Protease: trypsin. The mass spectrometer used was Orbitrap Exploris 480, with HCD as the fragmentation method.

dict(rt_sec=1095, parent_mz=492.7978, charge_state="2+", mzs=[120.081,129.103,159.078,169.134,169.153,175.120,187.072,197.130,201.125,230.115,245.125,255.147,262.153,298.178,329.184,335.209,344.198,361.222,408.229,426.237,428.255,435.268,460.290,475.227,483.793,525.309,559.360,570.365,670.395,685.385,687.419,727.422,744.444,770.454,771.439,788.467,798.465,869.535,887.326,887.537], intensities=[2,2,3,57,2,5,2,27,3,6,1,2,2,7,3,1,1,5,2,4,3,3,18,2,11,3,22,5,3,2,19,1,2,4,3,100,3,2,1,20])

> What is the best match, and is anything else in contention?
1) PVTQVVVSR [0.99]

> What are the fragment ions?
169.134 (a2) | 175.120 (y1) | 197.130 (b2) | 201.125 (internal VT) | 230.115 (internal TQ) | 245.125 (y2-NH3) | 262.153 (y2) | 298.178 (b3) | 329.184 (internal VTQ) | 335.209 (y6-H2O++) | 344.198 (y3-NH3) | 361.222 (y3) | 408.229 (b4-H2O) | 426.237 (b4) | 428.255 (internal VTQV) | 435.268 (y8-H2O++) | 460.290 (y4) | 483.793 (p-H2O++) | 525.309 (b5) | 559.360 (y5) | 670.395 (y6-NH3) | 687.419 (y6) | 770.454 (y7-H2O) | 771.439 (y7-NH3) | 788.467 (y7) | 887.537 (y8)

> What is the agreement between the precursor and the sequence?
Calc. m/z 492.7955, error +4.7 ppm.

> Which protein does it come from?
4Fe-4S ferredoxin (C3Y92_15350, A0A4P6HQR9, Solidesulfovibrio carbinolicus), residues 221 to 229.

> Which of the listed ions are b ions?
b2, b3, b4 and b5.